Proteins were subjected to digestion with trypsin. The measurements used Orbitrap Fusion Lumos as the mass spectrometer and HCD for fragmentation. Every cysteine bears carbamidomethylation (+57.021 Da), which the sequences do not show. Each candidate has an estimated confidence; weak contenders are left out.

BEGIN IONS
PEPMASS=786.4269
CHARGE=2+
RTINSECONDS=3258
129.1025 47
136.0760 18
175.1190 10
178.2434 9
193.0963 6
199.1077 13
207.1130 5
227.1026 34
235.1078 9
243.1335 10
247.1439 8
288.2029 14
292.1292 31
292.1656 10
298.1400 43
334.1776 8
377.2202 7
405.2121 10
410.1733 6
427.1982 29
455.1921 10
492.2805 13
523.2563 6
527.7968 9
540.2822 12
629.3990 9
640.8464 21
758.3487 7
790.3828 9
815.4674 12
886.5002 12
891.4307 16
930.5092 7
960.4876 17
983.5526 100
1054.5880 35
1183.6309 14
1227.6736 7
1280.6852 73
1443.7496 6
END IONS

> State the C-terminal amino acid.
Arginine [R].

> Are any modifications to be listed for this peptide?
No, none.

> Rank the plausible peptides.
KYPEAPAGELVELR
Confidence: near certain

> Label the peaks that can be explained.
136.0760 → imm(Y)
175.1190 → y1+
199.1077 → internal PE-CO
227.1026 → internal PE
243.1335 → internal EL
288.2029 → y2+
292.1656 → b2+
298.1400 → internal PEA
492.2805 → y9++
527.7968 → y10++
629.3990 → y5+
640.8464 → y12++
815.4674 → y7+
886.5002 → y8+
983.5526 → y9+
1054.5880 → y10+
1183.6309 → y11+
1280.6852 → y12+
1443.7496 → y13+